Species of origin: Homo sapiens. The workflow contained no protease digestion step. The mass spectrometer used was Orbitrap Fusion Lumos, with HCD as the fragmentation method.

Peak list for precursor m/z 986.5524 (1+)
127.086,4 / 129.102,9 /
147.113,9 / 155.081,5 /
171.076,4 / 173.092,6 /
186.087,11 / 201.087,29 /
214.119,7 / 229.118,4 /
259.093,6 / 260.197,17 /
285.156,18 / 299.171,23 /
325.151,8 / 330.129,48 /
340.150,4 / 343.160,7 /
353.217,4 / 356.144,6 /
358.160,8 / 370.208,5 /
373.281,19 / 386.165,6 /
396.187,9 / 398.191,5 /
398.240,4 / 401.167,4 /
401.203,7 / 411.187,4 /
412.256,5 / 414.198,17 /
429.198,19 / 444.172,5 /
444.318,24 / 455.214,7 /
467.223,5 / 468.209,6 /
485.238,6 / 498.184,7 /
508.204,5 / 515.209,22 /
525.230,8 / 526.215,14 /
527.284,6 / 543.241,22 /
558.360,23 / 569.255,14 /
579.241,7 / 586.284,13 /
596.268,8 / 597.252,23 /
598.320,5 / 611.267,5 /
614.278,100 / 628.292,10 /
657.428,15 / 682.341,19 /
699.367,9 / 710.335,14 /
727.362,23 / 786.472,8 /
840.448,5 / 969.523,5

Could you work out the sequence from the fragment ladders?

From precursor m/z 986.5524 and charge 1+, the neutral mass comes to 985.545 Da.

Series: y; read from: C-terminus; start: water plus a proton (19.018):
y1 147.113: +128.095 = K
y2 260.197: +113.084 = L/I
y3 373.281: +113.084 = L/I
y4 444.318: +71.037 = A
y5 558.360: +114.042 = N
y6 657.428: +99.068 = V
y7 786.472: +129.044 = E
Remainder from the last y ion to MH+: 200.08 = a gap that fits A + E, or C + P (order open)

The b series goes from the N-terminus, and its starting value is a proton (1.007):
b2 201.087: +200.080 = a gap that fits A + E, or C + P (order open)
b3 330.129: +129.042 = E
b4 429.198: +99.069 = V
b5 543.241: +114.043 = N
b6 614.278: +71.037 = A
b7 727.362: +113.084 = L/I
b8 840.448: +113.086 = L/I
From the final b ion to the full peptide (MH+, water subtracted): 128.09 = K

Putting the steps together: (200.080 Da)EVNALLK. This is not a full sequence. Mass does not tell L from I, so L stands for either.

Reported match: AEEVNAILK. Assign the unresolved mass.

AE weighs 200.080, for the gap of 200.080.
Its calculated mass is 985.544 Da, and the precursor gives 985.545.

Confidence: 99%
Explained peaks: 147.113 (y1) | 260.197 (y2) | 373.281 (y3) | 444.318 (y4) | 558.360 (y5) | 657.428 (y6) | 786.472 (y7) | 201.087 (b2) | 330.129 (b3) | 429.198 (b4) | 543.241 (b5) | 614.278 (b6) | 727.362 (b7) | 840.448 (b8) | 129.102 (y1-H2O) | 411.187 (b4-H2O) | 525.230 (b5-H2O) | 526.215 (b5-NH3) | 596.268 (b6-H2O) | 597.252 (b6-NH3) | 710.335 (b7-NH3) | 173.092 (a2) | 401.203 (a4) | 586.284 (a6) | 699.367 (a7) | 969.523 (precursor-NH3) | 186.087 (int NA) | 214.119 (int VN) | 229.118 (int EV) | 259.093 (int EE) | 285.156 (int VNA) | 299.171 (int NAI) | 325.151 (int EVN-H2O) | 340.150 (int EEV-H2O) | 343.160 (int EVN) | 358.160 (int EEV) | 398.240 (int VNAI) | 412.256 (int NAIL) | 414.198 (int EVNA)